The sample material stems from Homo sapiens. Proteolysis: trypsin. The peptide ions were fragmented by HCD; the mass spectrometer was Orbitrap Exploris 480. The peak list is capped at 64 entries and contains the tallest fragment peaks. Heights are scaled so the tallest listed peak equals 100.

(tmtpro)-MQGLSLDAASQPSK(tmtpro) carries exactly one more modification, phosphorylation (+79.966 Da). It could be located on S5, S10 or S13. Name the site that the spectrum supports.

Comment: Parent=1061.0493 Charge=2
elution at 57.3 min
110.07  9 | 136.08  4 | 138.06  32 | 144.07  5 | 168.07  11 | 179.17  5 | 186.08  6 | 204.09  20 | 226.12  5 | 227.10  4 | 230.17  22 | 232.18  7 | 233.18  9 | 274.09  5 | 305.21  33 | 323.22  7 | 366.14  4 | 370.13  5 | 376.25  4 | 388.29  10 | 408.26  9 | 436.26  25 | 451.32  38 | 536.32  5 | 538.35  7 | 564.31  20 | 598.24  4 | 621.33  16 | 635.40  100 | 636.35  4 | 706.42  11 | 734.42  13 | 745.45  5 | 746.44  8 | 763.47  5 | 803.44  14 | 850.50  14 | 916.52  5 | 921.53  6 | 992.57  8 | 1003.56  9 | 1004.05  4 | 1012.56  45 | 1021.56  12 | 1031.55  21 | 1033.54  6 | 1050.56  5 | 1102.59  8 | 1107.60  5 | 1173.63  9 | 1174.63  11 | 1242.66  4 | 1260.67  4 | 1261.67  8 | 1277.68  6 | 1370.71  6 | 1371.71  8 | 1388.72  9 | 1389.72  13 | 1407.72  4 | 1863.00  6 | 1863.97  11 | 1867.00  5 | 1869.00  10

It is on S5, making the peptide (tmtpro)-MQGLS(ph)LDAASQPSK(tmtpro). The assignment to S5 agrees with y5 at 850.50, y6 at 921.53 and y7 at 992.57, while the assignment to S10 does not. Putting the modification on S5 matches y3 at 635.40, y5 at 850.50 and y7 at 992.57; putting it on S13 does not.

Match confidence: 99%
Identified fragments:
mz,ion
451.32,y1
538.35,y2
635.40,y3
763.47,y4
850.50,y5
921.53,y6
992.57,y7
1107.60,y8
436.26,b1
564.31,b2
621.33,b3
734.42,b4
745.45,y4-H2O
746.44,y4-NH3
803.44,b5-H3PO4
916.52,b6-H3PO4
1031.55,b7-H3PO4
1102.59,b8-H3PO4
1173.63,b9-H3PO4
1260.67,b10-H3PO4
1388.72,b11-H3PO4
408.26,a1
536.32,a2
706.42,a4
226.12,internal QP
305.21,whole tag
1174.63,b9-H3PO4 iso1
1389.72,b11-H3PO4 iso1